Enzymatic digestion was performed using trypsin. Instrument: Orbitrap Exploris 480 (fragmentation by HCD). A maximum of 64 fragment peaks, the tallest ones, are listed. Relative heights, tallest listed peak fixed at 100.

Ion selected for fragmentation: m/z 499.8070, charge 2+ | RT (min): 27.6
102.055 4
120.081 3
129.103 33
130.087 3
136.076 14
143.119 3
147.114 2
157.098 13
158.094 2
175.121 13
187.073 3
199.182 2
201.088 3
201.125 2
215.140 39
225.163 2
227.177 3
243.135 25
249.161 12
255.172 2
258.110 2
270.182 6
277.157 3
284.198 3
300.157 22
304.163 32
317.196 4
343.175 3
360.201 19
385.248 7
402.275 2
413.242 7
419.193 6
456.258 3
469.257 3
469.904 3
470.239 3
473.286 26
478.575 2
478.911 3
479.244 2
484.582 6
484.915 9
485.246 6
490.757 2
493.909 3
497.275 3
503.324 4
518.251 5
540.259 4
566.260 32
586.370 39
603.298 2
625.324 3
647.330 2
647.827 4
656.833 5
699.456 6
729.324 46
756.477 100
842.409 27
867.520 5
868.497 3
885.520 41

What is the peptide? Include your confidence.
IEGLLLGQR
Confidence: 0.99

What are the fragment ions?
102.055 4 immonium E
120.081 3 unknown
129.103 33 unknown
130.087 3 unknown
136.076 14 unknown
143.119 3 unknown
147.114 2 unknown
157.098 13 unknown
158.094 2 y1-17
175.121 13 y1
187.073 3 int. EG
199.182 2 int. LL-28
201.088 3 unknown
201.125 2 unknown
215.140 39 a2
225.163 2 unknown
227.177 3 int. LL
243.135 25 b2
249.161 12 unknown
255.172 2 unknown
258.110 2 unknown
270.182 6 unknown
277.157 3 unknown
284.198 3 int. GLL
300.157 22 b3
304.163 32 unknown
317.196 4 unknown
343.175 3 y3-17
360.201 19 y3
385.248 7 a4
402.275 2 unknown
413.242 7 b4
419.193 6 unknown
456.258 3 y4-17
469.257 3 unknown
469.904 3 unknown
470.239 3 unknown
473.286 26 y4
478.575 2 unknown
478.911 3 unknown
479.244 2 unknown
484.582 6 unknown
484.915 9 unknown
485.246 6 unknown
490.757 2 unknown
493.909 3 unknown
497.275 3 unknown
503.324 4 unknown
518.251 5 unknown
540.259 4 unknown
566.260 32 unknown
586.370 39 y5
603.298 2 unknown
625.324 3 unknown
647.330 2 unknown
647.827 4 unknown
656.833 5 unknown
699.456 6 y6
729.324 46 unknown
756.477 100 y7
842.409 27 unknown
867.520 5 unknown
868.497 3 y8-17
885.520 41 y8
Looks chimeric with: GVLYFDER (2+), giving 157.098: b2, 270.182: b3, 304.163: y2, 419.193: y3, 566.260: y4, 729.324: y5, 842.409: y6